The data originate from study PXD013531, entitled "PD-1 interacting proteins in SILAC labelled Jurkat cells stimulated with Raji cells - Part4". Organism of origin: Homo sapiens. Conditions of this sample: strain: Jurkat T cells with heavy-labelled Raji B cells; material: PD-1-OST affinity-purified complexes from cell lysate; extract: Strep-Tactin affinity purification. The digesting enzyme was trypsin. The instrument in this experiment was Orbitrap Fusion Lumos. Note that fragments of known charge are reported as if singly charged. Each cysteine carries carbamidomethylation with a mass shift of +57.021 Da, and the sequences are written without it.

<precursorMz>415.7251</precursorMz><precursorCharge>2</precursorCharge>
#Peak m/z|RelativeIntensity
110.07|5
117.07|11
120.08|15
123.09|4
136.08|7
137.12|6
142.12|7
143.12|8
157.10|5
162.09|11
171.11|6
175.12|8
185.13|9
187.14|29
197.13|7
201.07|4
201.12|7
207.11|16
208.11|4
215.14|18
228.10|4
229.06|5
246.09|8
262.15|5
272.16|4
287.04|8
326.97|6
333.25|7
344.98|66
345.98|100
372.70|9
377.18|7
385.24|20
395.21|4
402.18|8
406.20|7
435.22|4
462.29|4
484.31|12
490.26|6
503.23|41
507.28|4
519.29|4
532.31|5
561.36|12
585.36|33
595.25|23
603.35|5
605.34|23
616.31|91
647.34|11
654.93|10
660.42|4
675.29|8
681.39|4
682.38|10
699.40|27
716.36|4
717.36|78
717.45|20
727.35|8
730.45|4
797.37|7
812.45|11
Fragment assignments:
185.13: y1 +R[Label:13C(6)15N(4)]
402.18: y3 +CG
503.23: y4 +T
616.31: y5 +L
717.36: y6 +T
215.14: b2 +IT
197.13: b2-H2O
187.14: a2
Match: ITLTCGR[Label:13C(6)15N(4)]
Confidence: 0.99
Formula: C27[13C]6H61N7[15N]4O11S; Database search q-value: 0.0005; Protein match: Coatomer subunit delta (ARCN1, P48444); Position in protein: 282-288